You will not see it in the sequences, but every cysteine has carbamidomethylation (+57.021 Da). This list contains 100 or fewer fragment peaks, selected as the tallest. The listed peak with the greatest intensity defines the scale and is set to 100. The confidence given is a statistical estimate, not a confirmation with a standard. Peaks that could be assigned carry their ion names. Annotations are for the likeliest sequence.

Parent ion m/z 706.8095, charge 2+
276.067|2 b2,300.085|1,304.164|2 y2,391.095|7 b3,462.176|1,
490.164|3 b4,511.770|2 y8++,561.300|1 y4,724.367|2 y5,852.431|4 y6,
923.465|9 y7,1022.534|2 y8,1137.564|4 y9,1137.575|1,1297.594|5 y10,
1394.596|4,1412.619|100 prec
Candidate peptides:
* DCDVAQYKEER, probability 0.99
PTMs: only the fixed ones | Molecular formula: C57H89N17O23S | Calculated mass: 1411.6038 Da | Precursor error: +0.5 ppm | Explained intensity: 94% | Peptide ends: one end was not made by the enzyme | Residues the ladder does not order: K8-E9, E10-R11

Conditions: Species sampled: Diplonema papillatum. Digest: trypsin. Data acquired on LTQ Orbitrap Elite. Note that fragments of known charge are reported as if singly charged.